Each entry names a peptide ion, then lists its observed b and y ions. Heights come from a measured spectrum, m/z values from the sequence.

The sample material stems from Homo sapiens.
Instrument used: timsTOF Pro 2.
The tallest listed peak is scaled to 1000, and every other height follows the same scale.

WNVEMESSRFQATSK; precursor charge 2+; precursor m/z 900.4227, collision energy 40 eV
301.130  1000 (b2) / 335.193  403 (y3) /
529.241  438 (b4) / 534.288  500 (y5) /
1011.522  569 (y9) / 1119.489  507 (b9) /
1140.564  410 (y10) / 1266.557  681 (b10) /
1271.605  333 (y11)

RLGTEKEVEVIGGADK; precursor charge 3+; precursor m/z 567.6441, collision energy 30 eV
262.140  523 (y2) / 327.214  444 (b3) /
333.177  439 (y3) / 343.203  262 (b6++) /
390.198  477 (y4) / 407.725  458 (b7++) /
428.262  589 (b4) / 447.220  668 (y5) /
457.259  911 (b8++) / 521.780  1000 (b9++) /
557.304  851 (b5) / 560.304  925 (y6) /
571.314  864 (b10++) / 572.814  636 (y11++) /
627.856  607 (b11++) / 656.367  252 (b12++) /
659.372  734 (y7) / 684.878  458 (b13++) /
685.399  397 (b6) / 716.370  421 (y14++) /
720.396  397 (b14++) / 777.910  533 (b15++) /
788.415  813 (y8) / 814.442  495 (b7) /
887.483  551 (y9) / 913.510  378 (b8) /
1016.526  411 (y10) / 1042.553  570 (b9)

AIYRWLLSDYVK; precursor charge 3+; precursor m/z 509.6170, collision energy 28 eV
246.181  464 (y2) / 409.245  368 (y3) /
504.293  312 (b4) / 524.271  336 (y4) /
590.330  420 (y9++) / 611.304  568 (y5) /
671.861  568 (y10++) / 690.372  360 (b5) /
724.388  624 (y6) / 728.403  1000 (y11++) /
803.456  244 (b6) / 837.472  192 (y7) /
1023.551  312 (y8) / 1118.599  432 (b9)

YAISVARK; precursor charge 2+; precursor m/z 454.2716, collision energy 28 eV
374.251  279 (y3) / 473.319  337 (y4) /
560.352  1000 (y5) / 673.436  666 (y6) /
744.473  276 (y7)

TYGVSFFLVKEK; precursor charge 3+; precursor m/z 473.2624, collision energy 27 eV
404.250  715 (y3) / 455.773  855 (y7++) /
499.289  732 (y8++) / 503.319  598 (y4) /
548.824  771 (y9++) / 577.334  436 (y10++) /
616.403  508 (y5) / 763.471  754 (y6) /
910.540  1000 (y7) / 997.572  391 (y8) /
1153.662  106 (y10)